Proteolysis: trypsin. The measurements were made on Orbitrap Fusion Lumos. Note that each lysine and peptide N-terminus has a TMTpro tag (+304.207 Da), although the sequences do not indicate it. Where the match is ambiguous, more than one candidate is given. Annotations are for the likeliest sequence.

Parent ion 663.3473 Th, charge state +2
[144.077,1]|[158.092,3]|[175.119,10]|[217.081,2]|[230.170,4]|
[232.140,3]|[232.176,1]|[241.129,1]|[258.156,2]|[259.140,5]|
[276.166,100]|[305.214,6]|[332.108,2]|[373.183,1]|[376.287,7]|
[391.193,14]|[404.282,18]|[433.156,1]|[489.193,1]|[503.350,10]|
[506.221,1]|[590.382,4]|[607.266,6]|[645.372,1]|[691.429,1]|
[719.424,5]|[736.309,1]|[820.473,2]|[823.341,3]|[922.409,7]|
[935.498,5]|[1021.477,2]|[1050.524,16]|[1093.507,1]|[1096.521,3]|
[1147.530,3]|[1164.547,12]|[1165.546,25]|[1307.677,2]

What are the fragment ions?
y1 (175.119), y2 (276.166), y3 (391.193), y4 (506.221), y5 (607.266), y6 (736.309), y7 (823.341), y8 (922.409), b1 (404.282), b2 (503.350), b3 (590.382), b4 (719.424), b5 (820.473), b6 (935.498), b7 (1050.524), y1-NH3 (158.092), y2-H2O (258.156), y2-NH3 (259.140), y3-H2O (373.183), y4-NH3 (489.193), a1 (376.287), a4 (691.429), internal SE (217.081), internal TN(deam)D (332.108), internal SETN(deam) (433.156), intact tag (305.214)

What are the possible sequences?
1. VVSETN(deam)DTR: very strong, 99%

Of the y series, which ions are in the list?
y1, y2, y3, y4, y5, y6, y7 and y8.

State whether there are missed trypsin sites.
None present.